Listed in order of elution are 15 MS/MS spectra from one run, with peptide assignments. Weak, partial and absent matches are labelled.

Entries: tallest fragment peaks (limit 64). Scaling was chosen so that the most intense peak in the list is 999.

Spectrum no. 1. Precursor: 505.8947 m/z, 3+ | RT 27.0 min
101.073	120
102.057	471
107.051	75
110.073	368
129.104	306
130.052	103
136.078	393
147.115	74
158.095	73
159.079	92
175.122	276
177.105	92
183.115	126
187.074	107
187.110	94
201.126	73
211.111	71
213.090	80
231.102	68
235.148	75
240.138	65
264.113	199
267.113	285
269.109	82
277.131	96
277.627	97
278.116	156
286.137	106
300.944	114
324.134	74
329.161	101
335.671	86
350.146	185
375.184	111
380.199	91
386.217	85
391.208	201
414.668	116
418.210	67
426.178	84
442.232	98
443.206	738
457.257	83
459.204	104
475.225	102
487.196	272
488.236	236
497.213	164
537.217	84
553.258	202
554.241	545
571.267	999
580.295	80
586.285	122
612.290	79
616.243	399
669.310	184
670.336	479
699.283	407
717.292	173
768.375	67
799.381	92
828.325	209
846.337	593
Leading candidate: HEGYETEVQNN[Ammonia-loss]GR (0.50); else HEGYETEVQN[Ammonia-loss]NGR (0.25); else something else (0.25)
Localization is not certain.
Precursor neutral mass: 1514.662 Da
Fragment annotation (first sequence):
- immonium Q, 101.073
- immonium E, 102.057
- immonium H, 110.073
- immonium Y, 136.078
- y1-17, 158.095
- int EG-28, 159.079
- y1, 175.122
- int EG, 187.074
- int ET-18, 213.090
- int ET, 231.102
- b2, 267.113
- y5-17(2+), 277.627
- y5(2+), 286.137
- b3, 324.134
- y3, 329.161
- y6(2+), 335.671
- b6-18(2+), 350.146
- b7-18(2+), 414.668
- y4-17, 426.178
- y4, 443.206
- a4, 459.204
- b4, 487.196
- y5-17, 554.241
- y5, 571.267
- b5, 616.243
- y6, 670.336
- b6-18, 699.283
- b6, 717.292
- y7, 799.381
- b7-18, 828.325
- b7, 846.337

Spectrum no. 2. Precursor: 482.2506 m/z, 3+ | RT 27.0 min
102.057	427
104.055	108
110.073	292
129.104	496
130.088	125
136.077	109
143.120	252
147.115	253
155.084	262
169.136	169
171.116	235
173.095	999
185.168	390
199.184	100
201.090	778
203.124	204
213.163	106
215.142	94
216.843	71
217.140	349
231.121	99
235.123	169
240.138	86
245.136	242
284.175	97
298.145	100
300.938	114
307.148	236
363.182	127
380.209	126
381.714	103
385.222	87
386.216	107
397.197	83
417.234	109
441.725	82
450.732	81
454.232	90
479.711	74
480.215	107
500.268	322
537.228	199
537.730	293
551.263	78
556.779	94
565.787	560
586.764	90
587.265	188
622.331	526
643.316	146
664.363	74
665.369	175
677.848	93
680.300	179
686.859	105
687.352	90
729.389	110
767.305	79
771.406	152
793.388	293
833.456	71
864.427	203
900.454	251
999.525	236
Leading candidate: AEIMVEKEETHK with an M+1 precursor (0.99)
Monoisotopic mass: 1442.7075 Da
Precursor neutral mass: 1443.730 Da (M+1 peak)
Fragment annotation:
- immonium E, 102.057
- immonium M, 104.055
- immonium H, 110.073
- y1-18, 129.104
- y1-17, 130.088
- y1, 147.115
- a2, 173.095
- b2, 201.090
- int MV-28, 203.124
- int IM-28, 217.140
- int MV, 231.121
- int IM, 245.136
- y2, 284.175
- y3, 385.222
- y7-18(2+), 441.725
- y7(2+), 450.732
- y8(2+), 500.268
- y9-18(2+), 556.779
- y9(2+), 565.787
- y10(2+), 622.331
- y5, 643.316
- y11-18(2+), 677.848
- y11(2+), 686.859
- y6, 771.406
- y7, 900.454
- y8, 999.525

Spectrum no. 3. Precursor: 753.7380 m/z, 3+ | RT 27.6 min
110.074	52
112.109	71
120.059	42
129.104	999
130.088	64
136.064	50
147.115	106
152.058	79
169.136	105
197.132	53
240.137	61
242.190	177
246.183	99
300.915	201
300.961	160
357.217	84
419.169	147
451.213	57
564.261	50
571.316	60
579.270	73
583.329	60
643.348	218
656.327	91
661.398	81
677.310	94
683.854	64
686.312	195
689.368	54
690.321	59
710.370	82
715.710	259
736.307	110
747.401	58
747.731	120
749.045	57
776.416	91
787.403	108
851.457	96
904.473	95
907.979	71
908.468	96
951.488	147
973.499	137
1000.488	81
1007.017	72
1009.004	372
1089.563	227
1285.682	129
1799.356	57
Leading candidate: IKDSNGTEKPVGGAQDTGTGVVK with an M+1 precursor (0.90)
Monoisotopic mass: 2257.1550 Da
Precursor neutral mass: 2258.192 Da (M+1 peak)
Fragment annotation:
- y1-18, 129.104
- y1-17, 130.088
- y1, 147.115
- b2, 242.190
- y2, 246.183
- b3, 357.217
- y14(2+), 643.348
- y7, 661.398
- precursor-18(3+), 747.401
- precursor-17(3+), 747.731
- y8, 776.416
- y9, 904.473
- y19(2+), 907.979
- y20(2+), 951.488
- b9, 973.499
- y21-17(2+), 1000.488
- b21(2+), 1007.017
- y21(2+), 1009.004
- y12, 1089.563
- y14, 1285.682

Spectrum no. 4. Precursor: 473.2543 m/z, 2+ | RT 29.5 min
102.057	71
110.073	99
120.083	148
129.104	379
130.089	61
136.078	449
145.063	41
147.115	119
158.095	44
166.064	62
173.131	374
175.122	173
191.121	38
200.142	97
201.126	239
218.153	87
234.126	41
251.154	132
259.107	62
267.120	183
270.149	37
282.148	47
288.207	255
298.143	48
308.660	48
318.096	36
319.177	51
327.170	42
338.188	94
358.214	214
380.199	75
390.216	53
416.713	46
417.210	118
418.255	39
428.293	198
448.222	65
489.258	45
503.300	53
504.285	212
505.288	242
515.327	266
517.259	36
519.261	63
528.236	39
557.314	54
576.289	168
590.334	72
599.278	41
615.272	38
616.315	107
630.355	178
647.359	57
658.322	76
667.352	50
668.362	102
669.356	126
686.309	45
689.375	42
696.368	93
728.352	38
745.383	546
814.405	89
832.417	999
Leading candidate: ISN[Deamidated]DSPIAK (0.99)
Monoisotopic mass: 944.4815 Da
Precursor neutral mass: 944.494 Da
Fragment annotation:
- y1-18, 129.104
- y1-17, 130.089
- y1, 147.115
- a2, 173.131
- y2-18, 200.142
- b2, 201.126
- y2, 218.153
- b3-18, 298.143
- int SN[Deamidated]D, 318.096
- y8(2+), 416.713
- y4, 428.293
- y5, 515.327
- b6, 615.272
- y6, 630.355
- b7, 728.352
- y7, 745.383
- y8-18, 814.405
- y8, 832.417

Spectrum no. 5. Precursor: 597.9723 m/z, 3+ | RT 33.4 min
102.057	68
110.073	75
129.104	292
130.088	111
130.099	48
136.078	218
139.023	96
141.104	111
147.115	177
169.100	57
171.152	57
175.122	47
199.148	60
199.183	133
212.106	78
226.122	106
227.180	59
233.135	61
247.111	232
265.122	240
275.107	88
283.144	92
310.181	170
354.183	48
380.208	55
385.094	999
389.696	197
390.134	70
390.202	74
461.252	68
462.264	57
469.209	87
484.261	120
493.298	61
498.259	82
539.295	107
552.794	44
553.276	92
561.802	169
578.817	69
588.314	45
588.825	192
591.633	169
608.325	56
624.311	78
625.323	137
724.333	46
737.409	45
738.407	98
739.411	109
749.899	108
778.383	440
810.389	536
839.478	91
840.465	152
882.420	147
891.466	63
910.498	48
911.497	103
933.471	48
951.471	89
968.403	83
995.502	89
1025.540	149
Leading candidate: EYDLNHKIPQNEYK with an M+1 precursor (0.90)
Monoisotopic mass: 1789.8635 Da
Precursor neutral mass: 1790.895 Da (M+1 peak)
Fragment annotation:
- a1, 102.057
- immonium H, 110.073
- y1-18, 129.104
- y1-17, 130.088
- immonium Y, 136.078
- y1, 147.115
- a2, 265.122
- b2-18, 275.107
- y2, 310.181
- int NHK, 380.208
- y6(2+), 389.696
- b3-18, 390.134
- int PQNE, 469.209
- int LNHK, 493.298
- b8-18(2+), 498.259
- y9(2+), 578.817
- precursor-18(3+), 591.633
- y12(2+), 749.899
- y6, 778.383
- b7-18, 882.420
- y7, 891.466
- b8-18, 995.502

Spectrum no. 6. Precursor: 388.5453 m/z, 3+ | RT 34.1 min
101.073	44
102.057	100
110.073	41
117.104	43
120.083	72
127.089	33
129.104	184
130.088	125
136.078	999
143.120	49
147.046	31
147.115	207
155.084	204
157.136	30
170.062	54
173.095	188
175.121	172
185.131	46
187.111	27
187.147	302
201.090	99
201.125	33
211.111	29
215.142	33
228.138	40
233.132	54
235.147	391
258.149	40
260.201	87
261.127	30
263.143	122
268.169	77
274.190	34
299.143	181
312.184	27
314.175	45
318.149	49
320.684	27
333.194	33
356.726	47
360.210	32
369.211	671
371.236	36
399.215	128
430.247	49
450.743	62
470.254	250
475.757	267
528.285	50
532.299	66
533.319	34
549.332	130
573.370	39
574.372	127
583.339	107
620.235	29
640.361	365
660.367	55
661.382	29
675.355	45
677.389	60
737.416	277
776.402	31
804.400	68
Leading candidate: VYYPGLASHR with an M+1 precursor (0.99)
Monoisotopic mass: 1161.5931 Da
Precursor neutral mass: 1162.614 Da (M+1 peak)
Fragment annotation:
- immonium H, 110.073
- int PG-28, 127.089
- immonium Y, 136.078
- int PG, 155.084
- int LA-28, 157.136
- y1, 175.121
- int LA, 185.131
- int YP-28, 233.132
- a2, 235.147
- int YP, 261.127
- b2, 263.143
- int PGL, 268.169
- y2, 312.184
- int YPG, 318.149
- y6(2+), 320.684
- y7-18(2+), 360.210
- y7(2+), 369.211
- y3, 399.215
- y8(2+), 450.743
- y4, 470.254
- y5, 583.339
- y6, 640.361
- b6-18, 675.355
- y7, 737.416

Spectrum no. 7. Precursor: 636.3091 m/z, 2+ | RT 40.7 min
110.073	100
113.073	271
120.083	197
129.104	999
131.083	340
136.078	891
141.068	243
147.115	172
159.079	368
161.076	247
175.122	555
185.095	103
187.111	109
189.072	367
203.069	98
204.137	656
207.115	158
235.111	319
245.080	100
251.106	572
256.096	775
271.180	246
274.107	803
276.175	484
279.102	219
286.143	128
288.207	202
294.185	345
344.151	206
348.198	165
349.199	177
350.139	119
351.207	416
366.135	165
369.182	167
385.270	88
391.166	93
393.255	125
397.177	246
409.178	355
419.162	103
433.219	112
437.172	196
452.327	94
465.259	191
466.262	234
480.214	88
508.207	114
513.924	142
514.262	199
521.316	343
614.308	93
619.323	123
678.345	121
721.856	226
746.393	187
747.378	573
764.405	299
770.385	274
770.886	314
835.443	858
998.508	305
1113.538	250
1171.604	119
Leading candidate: ASDYAQN[Deamidated]GIFKG (0.99)
Monoisotopic mass: 1270.5830 Da
Precursor neutral mass: 1270.604 Da
Fragment annotation:
- immonium F, 120.083
- a2, 131.083
- immonium Y, 136.078
- b2-18, 141.068
- b2, 159.079
- y2-17, 187.111
- int SD, 203.069
- y2, 204.137
- int YA-28, 207.115
- int YA, 235.111
- int DY-28, 251.106
- b3-18, 256.096
- b3, 274.107
- int FK, 276.175
- int DY, 279.102
- int N[Deamidated]GI, 286.143
- int DYA, 350.139
- y3, 351.207
- int SDY, 366.135
- a4, 409.178
- b4-18, 419.162
- b4, 437.172
- a5, 480.214
- b5, 508.207
- y5, 521.316
- y6-17, 619.323
- y7-17, 747.378
- y7, 764.405
- y8, 835.443
- y9, 998.508
- y10, 1113.538

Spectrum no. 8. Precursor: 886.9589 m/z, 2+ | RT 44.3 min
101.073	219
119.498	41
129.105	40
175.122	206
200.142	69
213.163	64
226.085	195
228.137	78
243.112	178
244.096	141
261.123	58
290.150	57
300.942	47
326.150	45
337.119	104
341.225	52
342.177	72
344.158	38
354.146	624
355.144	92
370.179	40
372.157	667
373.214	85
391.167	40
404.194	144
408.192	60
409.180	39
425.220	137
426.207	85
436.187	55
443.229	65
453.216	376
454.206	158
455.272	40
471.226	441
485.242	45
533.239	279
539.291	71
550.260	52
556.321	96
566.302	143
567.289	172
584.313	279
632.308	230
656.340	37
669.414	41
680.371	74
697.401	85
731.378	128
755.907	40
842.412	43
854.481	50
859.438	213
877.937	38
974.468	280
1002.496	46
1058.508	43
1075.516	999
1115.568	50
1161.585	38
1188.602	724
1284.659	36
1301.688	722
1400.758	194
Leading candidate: ENQVLITDQVVENDR with an M+1 precursor (0.99)
Monoisotopic mass: 1770.8748 Da
Precursor neutral mass: 1771.903 Da (M+1 peak)
Fragment annotation:
- immonium Q, 101.073
- y1, 175.122
- int QV-28, 200.142
- int VL, 213.163
- b2-18, 226.085
- int QV, 228.137
- int NQ, 243.112
- b2, 244.096
- y2, 290.150
- int QVL, 341.225
- a3, 344.158
- b3-18, 354.146
- b3, 372.157
- y3, 404.194
- a4, 443.229
- b4-18, 453.216
- b4, 471.226
- y4, 533.239
- b5-18, 566.302
- b5-17, 567.289
- b5, 584.313
- y5, 632.308
- b6-17, 680.371
- b6, 697.401
- y6, 731.378
- y13-18(2+), 755.907
- y7-17, 842.412
- y7, 859.438
- precursor-17(2+), 877.937
- y8, 974.468
- y9, 1075.516
- y10, 1188.602
- y11-17, 1284.659
- y11, 1301.688
- y12, 1400.758

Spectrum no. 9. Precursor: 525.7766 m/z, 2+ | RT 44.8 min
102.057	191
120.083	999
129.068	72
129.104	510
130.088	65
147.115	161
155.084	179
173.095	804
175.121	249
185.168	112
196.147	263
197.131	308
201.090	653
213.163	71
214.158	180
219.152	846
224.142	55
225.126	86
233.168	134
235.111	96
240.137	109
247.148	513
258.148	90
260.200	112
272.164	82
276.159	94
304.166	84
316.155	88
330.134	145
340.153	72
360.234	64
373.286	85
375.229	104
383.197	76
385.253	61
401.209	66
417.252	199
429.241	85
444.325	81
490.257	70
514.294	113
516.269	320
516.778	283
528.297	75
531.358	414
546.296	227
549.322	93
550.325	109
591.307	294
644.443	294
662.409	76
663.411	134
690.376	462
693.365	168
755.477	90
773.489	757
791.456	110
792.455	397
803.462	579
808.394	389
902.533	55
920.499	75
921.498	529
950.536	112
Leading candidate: QIDFEIER with an M+1 precursor (0.95)
Monoisotopic mass: 1048.5189 Da
Precursor neutral mass: 1049.539 Da (M+1 peak)
Fragment annotation:
- immonium E, 102.057
- immonium F, 120.083
- y1, 175.121
- a2, 214.158
- b2-18, 224.142
- b2-17, 225.126
- y2, 304.166
- b3-17, 340.153
- y3, 417.252
- precursor-18(2+), 516.269
- y4, 546.296
- y5, 693.365
- y6, 808.394

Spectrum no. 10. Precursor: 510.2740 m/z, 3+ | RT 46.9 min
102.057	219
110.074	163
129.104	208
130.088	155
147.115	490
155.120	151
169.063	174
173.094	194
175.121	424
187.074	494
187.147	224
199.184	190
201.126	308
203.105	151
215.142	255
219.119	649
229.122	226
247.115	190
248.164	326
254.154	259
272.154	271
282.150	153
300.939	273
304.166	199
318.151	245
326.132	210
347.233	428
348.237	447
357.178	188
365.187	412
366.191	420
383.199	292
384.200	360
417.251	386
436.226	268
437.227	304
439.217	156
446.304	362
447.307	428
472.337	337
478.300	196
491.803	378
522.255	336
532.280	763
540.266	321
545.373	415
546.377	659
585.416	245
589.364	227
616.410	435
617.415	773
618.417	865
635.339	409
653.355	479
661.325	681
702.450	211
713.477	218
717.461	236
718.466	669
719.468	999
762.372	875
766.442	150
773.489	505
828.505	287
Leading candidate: MGHITILTEDIER with an M+1 precursor (0.99)
Monoisotopic mass: 1526.7763 Da
Precursor neutral mass: 1527.800 Da (M+1 peak)
Fragment annotation:
- immonium E, 102.057
- immonium H, 110.074
- y1, 175.121
- y2, 304.166
- b3, 326.132
- y3, 417.251
- b4, 439.217
- b5-18, 522.255
- y4, 532.280
- b5, 540.266
- b6-18, 635.339
- b6, 653.355
- y5, 661.325
- y6, 762.372
- b7, 766.442

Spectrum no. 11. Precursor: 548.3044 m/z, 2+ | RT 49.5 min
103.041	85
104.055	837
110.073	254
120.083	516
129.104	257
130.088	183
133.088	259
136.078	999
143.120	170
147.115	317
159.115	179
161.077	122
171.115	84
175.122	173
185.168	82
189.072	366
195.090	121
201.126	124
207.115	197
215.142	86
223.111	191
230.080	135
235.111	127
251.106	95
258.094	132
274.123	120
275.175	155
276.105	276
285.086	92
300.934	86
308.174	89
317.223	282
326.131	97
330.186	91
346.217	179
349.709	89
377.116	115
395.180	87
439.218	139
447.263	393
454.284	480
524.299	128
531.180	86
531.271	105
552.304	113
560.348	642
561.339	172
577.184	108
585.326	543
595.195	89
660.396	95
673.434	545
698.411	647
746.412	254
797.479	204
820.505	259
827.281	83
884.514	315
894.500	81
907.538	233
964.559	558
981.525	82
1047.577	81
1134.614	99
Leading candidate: MGSFLLTAGAK (0.99)
Monoisotopic mass: 1094.5794 Da
Precursor neutral mass: 1094.594 Da
Fragment annotation:
- immonium M, 104.055
- immonium F, 120.083
- y1-18, 129.104
- y1-17, 130.088
- y1, 147.115
- a2, 161.077
- b2, 189.072
- y2-17, 201.126
- b3-18, 258.094
- y3, 275.175
- b3, 276.105
- y4, 346.217
- y5, 447.263
- y6, 560.348
- y7, 673.434
- y8, 820.505
- y9, 907.538
- y10, 964.559

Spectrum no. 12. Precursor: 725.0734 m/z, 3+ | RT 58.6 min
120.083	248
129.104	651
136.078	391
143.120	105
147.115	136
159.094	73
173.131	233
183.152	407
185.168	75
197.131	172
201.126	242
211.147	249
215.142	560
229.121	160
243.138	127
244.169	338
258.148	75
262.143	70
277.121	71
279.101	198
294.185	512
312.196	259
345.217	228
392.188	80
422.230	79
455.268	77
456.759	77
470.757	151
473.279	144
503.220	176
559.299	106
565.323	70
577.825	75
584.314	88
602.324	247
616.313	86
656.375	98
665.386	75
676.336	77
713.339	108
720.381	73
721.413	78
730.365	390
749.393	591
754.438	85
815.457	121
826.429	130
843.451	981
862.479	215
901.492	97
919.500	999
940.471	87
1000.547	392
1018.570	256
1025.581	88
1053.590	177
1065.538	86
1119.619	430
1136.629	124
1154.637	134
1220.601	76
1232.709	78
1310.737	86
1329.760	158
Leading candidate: KMEGLGNIPITVGLFEQTPK with an M+1 precursor (0.99)
Monoisotopic mass: 2171.1660 Da
Precursor neutral mass: 2172.198 Da (M+1 peak)
Fragment annotation:
- immonium F, 120.083
- y1-18, 129.104
- y1, 147.115
- int TV-28, 173.131
- int IP-28, 183.152
- int IT-18, 197.131
- int TV, 201.126
- int IP, 211.147
- int IT, 215.142
- y2, 244.169
- int TVG, 258.148
- int FE, 277.121
- int PIT-18, 294.185
- int PIT, 312.196
- y3, 345.217
- b8(2+), 422.230
- y4-18, 455.268
- b9(2+), 470.757
- y4, 473.279
- b5, 559.299
- b11(2+), 577.825
- y5-18, 584.314
- y5, 602.324
- y12-18(2+), 656.375
- y12(2+), 665.386
- b7-17, 713.339
- b7, 730.365
- y6, 749.393
- a8, 815.457
- b8-17, 826.429
- b8, 843.451
- y7, 862.479
- y8-18, 901.492
- y8, 919.500
- y9, 1018.570
- b10, 1053.590
- y10, 1119.619
- b11-18, 1136.629
- b11, 1154.637
- y11, 1232.709
- b13, 1310.737
- y12, 1329.760

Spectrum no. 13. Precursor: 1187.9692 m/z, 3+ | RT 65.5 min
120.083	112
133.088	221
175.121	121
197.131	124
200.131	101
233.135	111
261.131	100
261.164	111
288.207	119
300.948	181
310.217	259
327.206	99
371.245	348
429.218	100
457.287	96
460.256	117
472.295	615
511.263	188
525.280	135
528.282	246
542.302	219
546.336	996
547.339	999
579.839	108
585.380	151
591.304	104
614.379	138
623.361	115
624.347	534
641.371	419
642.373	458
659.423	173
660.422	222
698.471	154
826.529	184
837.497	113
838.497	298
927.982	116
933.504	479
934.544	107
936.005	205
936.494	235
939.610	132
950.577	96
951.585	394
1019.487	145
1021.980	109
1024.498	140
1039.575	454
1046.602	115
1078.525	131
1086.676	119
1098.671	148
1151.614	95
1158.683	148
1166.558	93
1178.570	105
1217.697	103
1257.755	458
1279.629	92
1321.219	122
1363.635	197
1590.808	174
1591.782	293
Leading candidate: none found
Precursor neutral mass: 3560.886 Da

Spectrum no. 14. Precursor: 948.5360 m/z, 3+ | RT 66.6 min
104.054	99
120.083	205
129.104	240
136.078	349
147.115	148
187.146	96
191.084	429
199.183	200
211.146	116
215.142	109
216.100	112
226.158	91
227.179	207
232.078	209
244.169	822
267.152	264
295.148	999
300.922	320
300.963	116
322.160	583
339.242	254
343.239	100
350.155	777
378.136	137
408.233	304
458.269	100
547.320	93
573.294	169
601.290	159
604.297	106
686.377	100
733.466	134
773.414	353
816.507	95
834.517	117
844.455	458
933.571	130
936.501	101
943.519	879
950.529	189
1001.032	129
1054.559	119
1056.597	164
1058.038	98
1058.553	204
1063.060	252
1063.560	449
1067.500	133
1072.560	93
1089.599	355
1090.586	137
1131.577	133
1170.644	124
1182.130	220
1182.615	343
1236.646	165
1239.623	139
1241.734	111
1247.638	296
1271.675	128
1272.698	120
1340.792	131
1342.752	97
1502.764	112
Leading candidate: FFIPLKPTPVTVC[Carbamidomethyl]ATNIVASLDDVPK with an M+1 precursor (0.99)
Monoisotopic mass: 2841.5350 Da
Precursor neutral mass: 2842.586 Da (M+1 peak)
Fragment annotation:
- immonium F, 120.083
- y1-18, 129.104
- y1, 147.115
- y2-18, 226.158
- y2, 244.169
- a2, 267.152
- b2, 295.148
- int PLK, 339.242
- y3, 343.239
- b3, 408.233
- y4, 458.269
- y5, 573.294
- y6, 686.377
- y7, 773.414
- y8, 844.455
- y9, 943.519
- b17(2+), 950.529
- y10, 1056.597
- y11, 1170.644
- b11, 1241.734
- y12, 1271.675
- b12, 1340.792
- y13, 1342.752
- y14, 1502.764

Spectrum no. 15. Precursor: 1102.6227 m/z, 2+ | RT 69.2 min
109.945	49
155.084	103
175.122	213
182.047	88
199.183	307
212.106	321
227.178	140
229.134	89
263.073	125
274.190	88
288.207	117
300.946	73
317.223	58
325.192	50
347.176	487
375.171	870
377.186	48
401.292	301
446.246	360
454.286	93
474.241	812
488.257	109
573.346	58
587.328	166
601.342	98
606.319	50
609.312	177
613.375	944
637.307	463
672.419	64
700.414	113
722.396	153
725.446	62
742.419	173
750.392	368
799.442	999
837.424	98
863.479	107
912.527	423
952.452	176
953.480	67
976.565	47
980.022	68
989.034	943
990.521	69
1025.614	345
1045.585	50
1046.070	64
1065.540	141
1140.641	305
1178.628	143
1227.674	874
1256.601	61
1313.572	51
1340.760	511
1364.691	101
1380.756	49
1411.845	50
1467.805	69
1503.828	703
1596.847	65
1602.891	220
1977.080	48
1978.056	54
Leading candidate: LLPGGYVYLSDLLGEPDILR with an M+1 precursor (0.99)
Monoisotopic mass: 2202.1936 Da
Precursor neutral mass: 2203.231 Da (M+1 peak)
Fragment annotation:
- int PG, 155.084
- y1, 175.122
- a2, 199.183
- int PGG, 212.106
- b2, 227.178
- y2, 288.207
- int LPGG, 325.192
- int PGGY, 375.171
- int GGYV, 377.186
- y3, 401.292
- int PGGYV, 474.241
- a6, 573.346
- b6, 601.342
- y5, 613.375
- int PGGYVY, 637.307
- a7, 672.419
- b7, 700.414
- y6, 742.419
- y7, 799.442
- b8, 863.479
- y8, 912.527
- b9, 976.565
- y18-18(2+), 980.022
- y18(2+), 989.034
- y9, 1025.614
- b10-18, 1045.585
- y10, 1140.641
- b11, 1178.628
- y11, 1227.674
- y12, 1340.760
- y13, 1503.828
- y14, 1602.891

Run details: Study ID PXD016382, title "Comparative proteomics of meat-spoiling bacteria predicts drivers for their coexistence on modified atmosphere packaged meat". Cells lysed in 8 M urea by bead beating, reduced (DTT), alkylated (chloroacetamide), trypsin digested, desalted; nanoLC C18 50 min gradient on Q Exactive HF-X, DDA, HCD, positive mode, label-free quantification. Conditions of this sample: material: bacterial cells; medium: meat simulation medium; time: exponential growth phase. Peptides were generated by digestion with trypsin. Acquired on Q Exactive HF-X with HCD.